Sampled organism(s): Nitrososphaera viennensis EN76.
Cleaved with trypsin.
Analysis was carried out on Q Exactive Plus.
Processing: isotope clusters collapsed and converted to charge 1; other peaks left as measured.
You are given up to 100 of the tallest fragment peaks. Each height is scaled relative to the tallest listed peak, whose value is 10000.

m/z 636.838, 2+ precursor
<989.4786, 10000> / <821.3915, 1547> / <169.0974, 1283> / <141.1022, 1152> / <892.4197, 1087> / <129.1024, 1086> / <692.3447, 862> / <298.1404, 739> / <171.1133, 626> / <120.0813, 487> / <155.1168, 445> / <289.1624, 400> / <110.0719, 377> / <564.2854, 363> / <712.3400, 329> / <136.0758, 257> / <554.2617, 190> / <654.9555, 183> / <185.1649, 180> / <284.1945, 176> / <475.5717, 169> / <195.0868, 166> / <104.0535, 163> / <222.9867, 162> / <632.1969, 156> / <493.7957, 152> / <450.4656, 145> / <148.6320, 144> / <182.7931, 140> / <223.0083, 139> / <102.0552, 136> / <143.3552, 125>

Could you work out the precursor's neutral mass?
1271.661 Da, i.e. (m/z − 1.00728) × 2.

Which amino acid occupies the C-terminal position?
R = arginine.

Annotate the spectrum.
102.0552 -> Imm-E | 120.0813 -> Imm-F | 141.1022 -> int(PA-CO) | 169.0974 -> int(PA) | 171.1133 -> b2 | 284.1945 -> b3 | 289.1624 -> y3 | 298.1404 -> int(PAE) | 564.2854 -> y5 | 692.3447 -> y6 | 821.3915 -> y7 | 892.4197 -> y8 | 989.4786 -> y9

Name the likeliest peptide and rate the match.
LGIPAEQQFGGR
Match probability: 99%

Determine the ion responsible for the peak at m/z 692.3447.
m/z 692.3447 is due to y6, that is, the last 6 residues (QQFGGR), charge 1+.

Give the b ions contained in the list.
b2 and b3.